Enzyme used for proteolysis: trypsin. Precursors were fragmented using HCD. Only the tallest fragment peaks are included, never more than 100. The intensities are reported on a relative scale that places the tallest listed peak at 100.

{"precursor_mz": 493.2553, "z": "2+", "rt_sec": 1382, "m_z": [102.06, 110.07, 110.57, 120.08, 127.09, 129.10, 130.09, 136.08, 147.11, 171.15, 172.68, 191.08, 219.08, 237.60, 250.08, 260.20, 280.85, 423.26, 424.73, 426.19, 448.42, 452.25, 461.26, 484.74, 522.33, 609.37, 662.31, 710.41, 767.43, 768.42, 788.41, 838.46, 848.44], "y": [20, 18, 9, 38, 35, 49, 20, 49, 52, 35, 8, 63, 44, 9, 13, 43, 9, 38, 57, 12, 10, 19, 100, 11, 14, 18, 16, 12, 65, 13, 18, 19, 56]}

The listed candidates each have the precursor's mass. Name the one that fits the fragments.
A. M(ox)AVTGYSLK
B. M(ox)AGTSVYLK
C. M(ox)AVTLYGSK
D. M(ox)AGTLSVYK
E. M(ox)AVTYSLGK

B, which is M(ox)AGTSVYLK.

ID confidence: secure
Labelled peaks:
| m/z | ion |
|---|---|
| 129.10 | y(1)-H2O |
| 130.09 | y(1)-NH3 |
| 136.08 | imm. Y |
| 147.11 | y(1) |
| 191.08 | a(2) |
| 219.08 | b(2) |
| 260.20 | y(2) |
| 423.26 | y(3) |
| 461.26 | parent-CH4SO^2 |
| 484.74 | parent-NH3^2 |
| 522.33 | y(4) |
| 609.37 | y(5) |
| 662.31 | b(7)-CH4SO |
| 710.41 | y(6) |
| 767.43 | y(7) |
| 838.46 | y(8) |